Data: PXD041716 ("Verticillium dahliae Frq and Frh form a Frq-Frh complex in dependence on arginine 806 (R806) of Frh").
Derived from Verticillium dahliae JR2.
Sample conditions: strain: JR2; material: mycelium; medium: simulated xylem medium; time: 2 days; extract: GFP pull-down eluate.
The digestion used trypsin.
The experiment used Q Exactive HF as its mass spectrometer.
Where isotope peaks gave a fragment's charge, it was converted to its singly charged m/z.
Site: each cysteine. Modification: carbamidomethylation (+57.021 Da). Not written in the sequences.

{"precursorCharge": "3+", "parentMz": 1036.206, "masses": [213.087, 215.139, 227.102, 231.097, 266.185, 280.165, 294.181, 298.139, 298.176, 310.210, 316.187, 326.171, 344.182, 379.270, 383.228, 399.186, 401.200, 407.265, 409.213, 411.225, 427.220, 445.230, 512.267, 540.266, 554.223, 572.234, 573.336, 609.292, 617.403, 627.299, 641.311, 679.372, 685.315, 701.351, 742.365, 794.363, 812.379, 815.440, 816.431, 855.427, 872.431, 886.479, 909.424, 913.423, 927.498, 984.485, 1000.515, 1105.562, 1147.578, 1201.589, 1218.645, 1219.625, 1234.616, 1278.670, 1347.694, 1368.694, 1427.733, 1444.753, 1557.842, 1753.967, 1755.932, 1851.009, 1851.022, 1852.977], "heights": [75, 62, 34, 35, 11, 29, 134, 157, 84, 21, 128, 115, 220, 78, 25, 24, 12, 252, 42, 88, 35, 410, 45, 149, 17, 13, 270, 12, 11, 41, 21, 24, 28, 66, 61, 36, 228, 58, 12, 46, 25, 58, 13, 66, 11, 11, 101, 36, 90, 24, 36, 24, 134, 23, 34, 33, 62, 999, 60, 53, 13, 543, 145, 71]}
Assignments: 213.087 = b2-H2O, 215.139 = internal-TI, 227.102 = internal-PE, 231.097 = b2, 280.165 = internal-PLS-H2O, 294.181 = internal-PPV, 298.139 = internal-PEA, 298.176 = internal-PLS, 310.210 = internal-PVI, 316.187 = a3, 326.171 = b3-H2O, 344.182 = b3, 399.186 = internal-TPEA, 401.200 = internal-ALES, 407.265 = internal-PPVI, 411.225 = internal-PEAL, 427.220 = b4-H2O, 445.230 = b4, 540.266 = internal-PEALE, 573.336 = y5, 609.292 = y11-NH3^2, 617.403 = internal-PPVIPL, 627.299 = internal-PEALES, 742.365 = b7, 815.440 = y7, 886.479 = y8, 984.485 = b9, 1000.515 = y9, 1147.578 = y10, 1218.645 = y23^2, 1234.616 = y11, 1347.694 = y12, 1427.733 = y13-NH3, 1444.753 = y13, 1557.842 = y14, 1753.967 = y16, 1851.009 = y17
Interpretation: (ac)-STITPEALESGQPPVIPLSFNANQPSTIR
Match probability: 0.99
Mods: acetylation on the N-terminus; Monoisotopic mass: 3105.5982 Da; Precursor neutral mass: 3105.596 Da